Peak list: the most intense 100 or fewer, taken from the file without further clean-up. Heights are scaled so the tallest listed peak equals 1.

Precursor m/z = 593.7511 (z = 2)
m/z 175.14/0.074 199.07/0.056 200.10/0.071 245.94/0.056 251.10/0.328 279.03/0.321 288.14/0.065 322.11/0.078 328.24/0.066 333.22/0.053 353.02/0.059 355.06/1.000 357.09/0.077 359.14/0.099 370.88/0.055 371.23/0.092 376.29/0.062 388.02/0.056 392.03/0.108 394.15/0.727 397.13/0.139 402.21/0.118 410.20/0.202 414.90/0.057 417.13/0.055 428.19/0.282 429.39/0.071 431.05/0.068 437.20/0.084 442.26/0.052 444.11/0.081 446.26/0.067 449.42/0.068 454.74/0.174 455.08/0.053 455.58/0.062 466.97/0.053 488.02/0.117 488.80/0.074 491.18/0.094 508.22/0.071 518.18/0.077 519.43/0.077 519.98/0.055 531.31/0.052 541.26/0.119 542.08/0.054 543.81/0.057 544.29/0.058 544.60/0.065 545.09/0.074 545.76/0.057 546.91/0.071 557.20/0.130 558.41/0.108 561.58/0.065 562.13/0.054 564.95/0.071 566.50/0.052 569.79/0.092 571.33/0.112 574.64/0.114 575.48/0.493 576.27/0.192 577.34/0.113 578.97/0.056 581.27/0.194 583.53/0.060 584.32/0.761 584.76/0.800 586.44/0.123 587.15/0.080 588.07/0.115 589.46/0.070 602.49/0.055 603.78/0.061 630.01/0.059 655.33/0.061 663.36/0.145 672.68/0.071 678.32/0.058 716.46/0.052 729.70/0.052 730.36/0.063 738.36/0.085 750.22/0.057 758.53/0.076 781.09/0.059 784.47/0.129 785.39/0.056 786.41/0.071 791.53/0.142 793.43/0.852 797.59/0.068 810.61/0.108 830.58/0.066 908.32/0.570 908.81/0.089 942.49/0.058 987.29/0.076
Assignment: DYDPDGSYVR
Chance of being right: 99%
PTMs: none
Chemical formula: C51H71N13O20
Monoisotopic mass: 1185.4938 Da
Precursor error: -5.2 ppm
Intensity explained: 35%
Backbone bonds with an ion: 7 of 9
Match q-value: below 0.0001
Protein match: Cryptochrome DASH (AB1Y20_000390, A0AB34K4K4)
Position in protein: 473-482
Species: Prymnesium parvum
Peaks accounted for: 175.14 is y1, 437.20 is y3, 581.27 is y5, 793.43 is y7, 397.13 is y7++, 908.32 is y8, 454.74 is y8++, 279.03 is b2, 394.15 is b3, 491.18 is b4, 663.36 is b6, 750.22 is b7, 678.32 is y6-H2O, 588.07 is b5-H2O, 251.10 is a2, 584.76 is precursor-H2O++

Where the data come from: Sample: Prymnesium parvum. Recorded for this sample: strain: 12B1; material: lyophilized cell pellet; extract: tryptic peptides (urea/SDS lysate). Protease: trypsin. Instrument and fragmentation method: Orbitrap Fusion, CID. The fragment scans are low resolution (about ±0.5 m/z).